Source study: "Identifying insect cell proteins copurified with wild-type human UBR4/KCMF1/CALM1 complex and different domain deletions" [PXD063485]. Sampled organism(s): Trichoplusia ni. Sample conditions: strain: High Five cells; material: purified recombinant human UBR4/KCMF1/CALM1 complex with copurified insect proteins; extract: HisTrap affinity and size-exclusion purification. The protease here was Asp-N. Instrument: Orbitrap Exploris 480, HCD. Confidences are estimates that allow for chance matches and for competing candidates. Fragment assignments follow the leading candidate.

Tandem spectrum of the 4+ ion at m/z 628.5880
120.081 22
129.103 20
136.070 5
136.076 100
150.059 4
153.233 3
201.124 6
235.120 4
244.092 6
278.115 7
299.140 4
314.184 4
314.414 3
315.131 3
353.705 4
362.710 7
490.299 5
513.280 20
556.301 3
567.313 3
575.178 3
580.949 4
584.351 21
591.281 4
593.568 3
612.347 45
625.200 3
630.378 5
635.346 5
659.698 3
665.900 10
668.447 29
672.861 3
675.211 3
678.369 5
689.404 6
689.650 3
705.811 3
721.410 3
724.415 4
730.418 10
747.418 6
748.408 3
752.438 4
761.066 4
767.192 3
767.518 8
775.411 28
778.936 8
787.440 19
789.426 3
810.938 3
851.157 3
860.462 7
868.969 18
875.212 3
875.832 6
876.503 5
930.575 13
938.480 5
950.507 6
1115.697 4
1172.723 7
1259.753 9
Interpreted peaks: 136.076 -> Imm-Y, 612.347 -> b5, 668.447 -> y6, 775.411 -> b6, 584.351 -> a5, 513.280 -> b4, 787.440 -> y15++, 868.969 -> y16++, 930.575 -> y8, 665.900 -> y13++, 730.418 -> y14++, 1259.753 -> y12, 778.936 -> y15-NH3++, 767.518 -> y7, 1172.723 -> y11, 860.462 -> y16-NH3++, 278.115 -> internal YN, 950.507 -> y17++, 747.418 -> a6, 244.092 -> internal NE, 630.378 -> y12++, 938.480 -> b7, 761.066 -> b20+++, 591.281 -> b9++, 1115.697 -> y10, 315.131 -> internal NEA, 721.410 -> y14-H2O++
Ranked matches:
1. ERINVYYNEASGGKYVPRAILV (secure)
Matched intensity: 69%
Bonds covered: 13 of 21
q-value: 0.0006
Observed mass: 2510.323 Da
Peptide ends: one end was not made by the enzyme
Stretches of unproven order: E1-N4, G13-K14, P17-I20, L21-V22